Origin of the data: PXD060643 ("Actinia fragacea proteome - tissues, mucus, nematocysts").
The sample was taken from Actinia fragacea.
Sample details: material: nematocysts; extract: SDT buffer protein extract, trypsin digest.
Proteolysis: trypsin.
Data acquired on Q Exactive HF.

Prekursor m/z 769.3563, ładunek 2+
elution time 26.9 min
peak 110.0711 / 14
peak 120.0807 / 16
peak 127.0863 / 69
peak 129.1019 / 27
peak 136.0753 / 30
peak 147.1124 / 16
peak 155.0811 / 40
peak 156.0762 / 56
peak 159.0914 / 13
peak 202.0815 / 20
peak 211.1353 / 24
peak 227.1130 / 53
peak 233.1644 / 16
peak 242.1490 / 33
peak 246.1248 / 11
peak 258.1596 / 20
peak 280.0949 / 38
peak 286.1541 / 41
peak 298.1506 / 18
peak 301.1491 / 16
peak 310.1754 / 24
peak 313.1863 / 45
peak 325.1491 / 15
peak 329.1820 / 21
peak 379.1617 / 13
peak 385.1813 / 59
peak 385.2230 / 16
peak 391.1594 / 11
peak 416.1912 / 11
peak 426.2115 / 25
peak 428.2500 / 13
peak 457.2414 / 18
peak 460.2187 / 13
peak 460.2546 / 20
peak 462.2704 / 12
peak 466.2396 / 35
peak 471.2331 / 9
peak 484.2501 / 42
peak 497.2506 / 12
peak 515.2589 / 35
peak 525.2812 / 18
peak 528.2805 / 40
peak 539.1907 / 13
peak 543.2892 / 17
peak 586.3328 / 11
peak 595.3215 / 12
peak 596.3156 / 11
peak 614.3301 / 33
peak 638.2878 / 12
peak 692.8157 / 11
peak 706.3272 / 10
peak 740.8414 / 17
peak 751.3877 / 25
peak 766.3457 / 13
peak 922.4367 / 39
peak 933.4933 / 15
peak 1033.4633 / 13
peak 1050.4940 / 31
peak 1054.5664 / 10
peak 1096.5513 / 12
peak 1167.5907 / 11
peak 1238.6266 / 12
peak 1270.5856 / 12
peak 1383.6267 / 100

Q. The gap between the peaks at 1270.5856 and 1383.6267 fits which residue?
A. Spacing 113.0411 -> proline (P) with oxidation, residue mass 113.0477.

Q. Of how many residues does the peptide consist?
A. Residue count: 15.

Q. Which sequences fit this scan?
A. GPP(ox)GYQGVQGDAGYR (prob. 90%)

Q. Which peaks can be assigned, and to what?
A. 466.2396: y4, 638.2878: y6, 766.3457: y7, 922.4367: y9, 1050.4940: y10, 1270.5856: y12, 1383.6267: y13, 740.8414: y14++, 155.0811: b2, 325.1491: b4, 1033.4633: y10-NH3, 127.0863: a2, 136.0753: Y immonium

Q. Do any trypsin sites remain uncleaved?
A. No site was missed.

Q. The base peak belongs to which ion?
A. Ion y13 is the peak at m/z 1383.6267: the last 13 residues (PGYQGVQGDAGYR), charge 1+.

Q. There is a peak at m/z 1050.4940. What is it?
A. The ion at m/z 1050.4940 is y10, corresponding to the last 10 residues (QGVQGDAGYR), charge 1+.